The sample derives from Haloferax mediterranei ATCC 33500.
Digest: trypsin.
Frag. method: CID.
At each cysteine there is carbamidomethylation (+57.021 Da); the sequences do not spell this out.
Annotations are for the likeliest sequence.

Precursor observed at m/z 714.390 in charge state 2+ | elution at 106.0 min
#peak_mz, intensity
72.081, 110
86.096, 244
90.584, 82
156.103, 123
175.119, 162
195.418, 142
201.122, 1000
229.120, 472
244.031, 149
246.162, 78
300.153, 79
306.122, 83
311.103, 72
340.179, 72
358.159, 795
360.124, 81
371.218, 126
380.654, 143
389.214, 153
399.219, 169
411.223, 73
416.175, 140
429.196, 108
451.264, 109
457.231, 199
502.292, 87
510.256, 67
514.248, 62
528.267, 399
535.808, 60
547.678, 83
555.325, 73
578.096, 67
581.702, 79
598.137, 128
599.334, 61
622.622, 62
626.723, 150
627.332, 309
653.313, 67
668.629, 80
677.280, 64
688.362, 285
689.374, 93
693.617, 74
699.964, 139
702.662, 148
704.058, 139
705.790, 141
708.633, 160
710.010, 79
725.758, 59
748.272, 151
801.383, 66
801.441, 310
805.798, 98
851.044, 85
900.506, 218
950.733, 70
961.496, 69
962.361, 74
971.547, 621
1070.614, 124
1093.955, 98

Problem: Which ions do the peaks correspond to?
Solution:
y1 175.12
y3 389.21
y4 502.29
y6 688.36
y7 801.44
y8 900.51
y9 971.55
y10 1070.61
y10²⁺ 535.81
b2 229.12
b3 358.16
b4 457.23
b5 528.27
b6 627.33
y5-H2O 555.33
b5-H2O 510.26
a2 201.12
a6 599.33
internal-EVA 300.15
internal-EVAV 399.22
imm. V 72.08
imm. L/I 86.10

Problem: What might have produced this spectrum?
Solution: DIEVAVLDALVDR
Chance of being right: 0.99

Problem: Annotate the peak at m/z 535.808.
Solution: The ion observed at m/z 535.808 is y10²⁺. It represents the last 10 residues (VAVLDALVDR), charge 2+.

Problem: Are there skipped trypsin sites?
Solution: No missed cleavages.